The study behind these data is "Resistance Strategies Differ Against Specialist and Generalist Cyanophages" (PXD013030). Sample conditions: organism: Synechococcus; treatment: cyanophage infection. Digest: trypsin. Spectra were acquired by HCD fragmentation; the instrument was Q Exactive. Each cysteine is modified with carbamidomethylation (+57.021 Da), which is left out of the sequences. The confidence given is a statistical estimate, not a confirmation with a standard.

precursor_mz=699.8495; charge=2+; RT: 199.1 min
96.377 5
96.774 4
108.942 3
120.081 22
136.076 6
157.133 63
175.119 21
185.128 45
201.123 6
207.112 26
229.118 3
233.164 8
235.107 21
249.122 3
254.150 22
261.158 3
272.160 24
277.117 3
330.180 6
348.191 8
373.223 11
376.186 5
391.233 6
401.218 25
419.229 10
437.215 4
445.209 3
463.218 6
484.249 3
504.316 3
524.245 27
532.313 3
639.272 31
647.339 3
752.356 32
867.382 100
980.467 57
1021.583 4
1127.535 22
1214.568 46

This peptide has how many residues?
It has 12 residues.

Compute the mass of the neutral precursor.
M = (m/z − 1.00728) × 2 = 1397.684 Da.

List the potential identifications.
ALSFIDIDSFDR
Conf.: firm
Not ruled out: n/a

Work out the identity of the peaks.
F immonium at 120.081, a2 at 157.133, y1 at 175.119, b2 at 185.128, internal LS at 201.123, internal SF-CO at 207.112, internal ID at 229.118, internal FI-CO at 233.164, internal SF at 235.107, b3-H2O at 254.150, internal FI at 261.158, b3 at 272.160, internal LSF-H2O at 330.180, internal LSF at 348.191, internal FID at 376.186, a4 at 391.233, b4-H2O at 401.218, b4 at 419.229, y3 at 437.215, internal SFID at 463.218, a5 at 504.316, y4 at 524.245, b5 at 532.313, y5 at 639.272, b6 at 647.339, y6 at 752.356, y7 at 867.382, y8 at 980.467, y9 at 1127.535, y10 at 1214.568

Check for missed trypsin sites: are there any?
None present.

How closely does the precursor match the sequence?
From the calculated m/z, 699.8486, an error of +1.3 ppm follows.

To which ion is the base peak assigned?
m/z 867.382 = y7; the last 7 residues (DIDSFDR), charge 1+.

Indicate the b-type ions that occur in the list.
b2, b3, b4, b5 and b6.